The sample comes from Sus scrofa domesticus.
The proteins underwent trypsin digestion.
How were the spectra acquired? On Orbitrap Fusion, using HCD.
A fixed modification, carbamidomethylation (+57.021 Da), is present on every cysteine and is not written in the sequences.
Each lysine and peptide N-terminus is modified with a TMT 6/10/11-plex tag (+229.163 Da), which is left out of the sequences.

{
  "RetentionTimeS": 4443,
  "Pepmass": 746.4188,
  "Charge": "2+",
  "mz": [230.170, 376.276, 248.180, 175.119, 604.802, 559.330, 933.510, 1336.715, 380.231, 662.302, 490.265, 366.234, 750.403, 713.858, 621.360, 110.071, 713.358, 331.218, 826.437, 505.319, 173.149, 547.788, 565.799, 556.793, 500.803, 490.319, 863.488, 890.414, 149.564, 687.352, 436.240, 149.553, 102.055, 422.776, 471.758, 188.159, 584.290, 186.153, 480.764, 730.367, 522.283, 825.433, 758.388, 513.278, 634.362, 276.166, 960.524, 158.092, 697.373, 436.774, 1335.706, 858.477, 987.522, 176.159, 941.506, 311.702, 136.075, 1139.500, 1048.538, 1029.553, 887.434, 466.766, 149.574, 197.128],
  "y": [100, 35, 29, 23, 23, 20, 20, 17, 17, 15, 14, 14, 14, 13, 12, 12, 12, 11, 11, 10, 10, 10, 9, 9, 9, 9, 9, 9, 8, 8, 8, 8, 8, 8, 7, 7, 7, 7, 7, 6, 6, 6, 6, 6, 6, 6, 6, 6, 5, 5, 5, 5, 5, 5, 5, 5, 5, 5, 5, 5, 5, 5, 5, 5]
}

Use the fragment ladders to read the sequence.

Precursor at m/z 746.4188 and 2+, hence neutral mass 1490.823 Da.

Beginning at water plus a proton (19.018), read the y ions from the C-terminus:
y1 376.276: +357.258 = K(+229.16)
y2 505.319: +129.043 = E
y3 634.362: +129.043 = E
y? 933.510: +299.148 = a gap consistent with L/I + W
y? 1048.538: +115.028 = D
Remaining mass between the last y ion and MH+: 443.29 = a gap consistent with L/I + T, after taking off the terminal +229.16

b ions read from the N-terminal end; the starting point is a proton (1.007):
b1 331.218: +330.211 = T with the terminal +229.16
b3 559.330: +228.112 = a gap consistent with D + L/I, or E + V, or M + P
b? 858.477: +299.147 = a gap consistent with L/I + W
b? 987.522: +129.045 = E
From the last b ion to the whole peptide (MH+, less water): 486.30 = a gap consistent with E + K(+229.16)

Across the two ladders, b 331.218 to the complement of y 1048.538: 113.08 = L/I

The steps fix TLD{299.147}EEK, where a mass stands for residues that they leave open. Mass does not tell L from I, so L stands for either.

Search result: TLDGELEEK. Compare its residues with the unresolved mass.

299.147: GEL, 299.148 by calculation
Total: 1490.823 Da calculated, 1490.823 Da from the precursor.

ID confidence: 0.99
Peak annotations: immonium E (102.055) | intact tag (230.170) | b1 (331.218) | y1 (376.276) | y2 (505.319) | b3 (559.330) | y3 (634.362) | b6 (858.477) | y6 (933.510) | b7 (987.522) | y7 (1048.538)